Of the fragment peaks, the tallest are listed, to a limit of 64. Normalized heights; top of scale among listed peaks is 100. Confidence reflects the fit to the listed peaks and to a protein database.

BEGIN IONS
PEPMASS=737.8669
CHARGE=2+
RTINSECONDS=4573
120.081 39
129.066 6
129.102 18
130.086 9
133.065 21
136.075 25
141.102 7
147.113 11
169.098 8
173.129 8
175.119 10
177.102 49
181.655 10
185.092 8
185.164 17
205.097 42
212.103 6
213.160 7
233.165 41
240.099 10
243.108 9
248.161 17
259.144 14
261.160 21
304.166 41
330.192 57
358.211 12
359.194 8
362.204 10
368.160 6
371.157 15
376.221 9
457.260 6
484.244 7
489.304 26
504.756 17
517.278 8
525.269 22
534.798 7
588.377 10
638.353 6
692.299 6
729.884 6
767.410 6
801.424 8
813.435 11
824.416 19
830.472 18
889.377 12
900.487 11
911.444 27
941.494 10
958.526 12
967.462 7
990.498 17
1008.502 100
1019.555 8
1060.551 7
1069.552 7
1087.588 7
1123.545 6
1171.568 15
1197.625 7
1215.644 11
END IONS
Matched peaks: 147.113 y1+, 248.161 y2+, 362.204 y4+, 525.269 y5+, 638.353 y6+, 824.416 y8+, 911.444 y9+, 1008.502 y10+, 504.756 y10++, 1171.568 y11+, 205.097 b2+, 304.166 b3+, 129.102 y1-H2O+, 130.086 y1-NH3+, 990.498 y10-H2O+, 177.102 a2+, 185.092 int(PS), 371.157 int(PSGE), 484.244 int(PSGEI), 120.081 imm. F, 136.075 imm. Y
Proposed sequence: GFVYPSGEIYGGTK (prob. 99%)
Modifications: none
Chemical formula: C69H99N15O21
Calculated mass: 1473.7140 Da
Precursor error: +3.6 ppm
Bond coverage: 10 of 13
Source protein: Glycine--tRNA ligase (glyQS, P9WFV7)
Location: 20-33
Protein's organism: Mycobacterium tuberculosis
Order taken from the database: G1-F2, G7-E8
Probable co-eluting peptide: FLEQQNQVLQTK, 2+, precursor 738.40. Ions: 261.160 b2+, 376.221 y3+, 489.304 y4+, 588.377 y5+, 830.472 y7+

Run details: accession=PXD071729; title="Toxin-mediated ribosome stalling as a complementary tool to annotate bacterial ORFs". Sampled organism(s): Mycobacterium tuberculosis H37Rv. The protein sample was treated with trypsin for digestion. The mass spectrometer was Orbitrap Eclipse.